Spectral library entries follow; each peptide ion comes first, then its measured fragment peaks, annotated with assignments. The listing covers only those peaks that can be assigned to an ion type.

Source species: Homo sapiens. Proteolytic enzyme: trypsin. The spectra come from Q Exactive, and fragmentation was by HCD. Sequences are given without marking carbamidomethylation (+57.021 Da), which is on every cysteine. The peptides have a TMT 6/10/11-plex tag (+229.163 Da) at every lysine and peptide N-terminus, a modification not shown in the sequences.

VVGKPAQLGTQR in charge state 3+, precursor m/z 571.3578
870.4794 : 48 [y8]
705.4486 : 9 [b10 2+]
692.4166 : 21 [y11 2+]
654.9240 : 16 [b9 2+]
642.8828 : 16 [y10 2+]
626.4125 : 10 [b8 2+]
574.3316 : 10 [y5]
514.3549 : 10 [internal VGK]
505.8415 : 24 [b6 2+]
485.3295 : 7 [b3]
461.2468 : 7 [y4]
428.3071 : 12 [b2]
421.7971 : 37 [b4 2+]
329.2386 : 36 [b1]
301.2438 : 25 [a1]
297.1553 : 10 [internal PAQ]
286.1506 : 8 [y2-NH3]
230.1702 : 100 [whole tag]
175.1190 : 38 [y1]
158.0925 : 8 [y1-NH3]
Estimated probability: 99%

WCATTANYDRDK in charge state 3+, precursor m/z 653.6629
1543.7330 : 7 [y11]
1312.5883 : 6 [b9]
1110.5778 : 5 [y7]
1034.4929 : 7 [b7]
920.4484 : 7 [b6]
849.4086 : 6 [b5]
772.3727 : 17 [y11 2+]
748.3672 : 9 [b4]
745.4039 : 8 [y4-NH3]
692.3558 : 6 [y10 2+]
647.4026 : 5 [y3]
647.3179 : 12 [b3]
630.3786 : 10 [y3-NH3]
576.2801 : 15 [b2]
548.2853 : 5 [a2]
491.3029 : 13 [y2]
416.2491 : 13 [b1]
388.2540 : 8 [a1]
376.2759 : 38 [y1]
324.2053 : 23 [y3 2+]
230.1702 : 100 [whole tag]
136.0758 : 15 [immonium Y]
Estimated probability: 99%

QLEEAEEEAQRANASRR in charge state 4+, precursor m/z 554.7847
929.4774 : 15 [b6]
800.4346 : 31 [b5]
744.3671 : 15 [y13 2+]
735.8582 : 10 [y13-NH3 2+]
729.3971 : 82 [b4]
708.8492 : 19 [y12 2+]
701.4021 : 19 [a4]
700.3380 : 21 [y12-NH3 2+]
699.8425 : 9 [y12-H2O 2+]
644.3276 : 24 [y11 2+]
635.8170 : 24 [y11-NH3 2+]
635.3246 : 12 [y11-H2O 2+]
600.3548 : 90 [b3]
579.8079 : 23 [y10 2+]
572.3604 : 14 [a3]
571.2947 : 15 [y10-NH3 2+]
570.8010 : 10 [y10-H2O 2+]
515.2861 : 20 [y9 2+]
506.7726 : 18 [y9-NH3 2+]
471.3121 : 86 [b2]
471.2548 : 9 [y8-NH3 2+]
443.3169 : 15 [a2]
429.8875 : 13 [y11 3+]
358.2282 : 100 [b1]
343.8595 : 12 [y9 3+]
330.2330 : 19 [a1]
259.0920 : 9 [internal EE]
241.0814 : 18 [internal EE-H2O]
230.1698 : 32 [whole tag]
201.0868 : 13 [internal EA]
175.1188 : 78 [y1]
173.0918 : 10 [internal EA-CO]
Estimated probability: 99%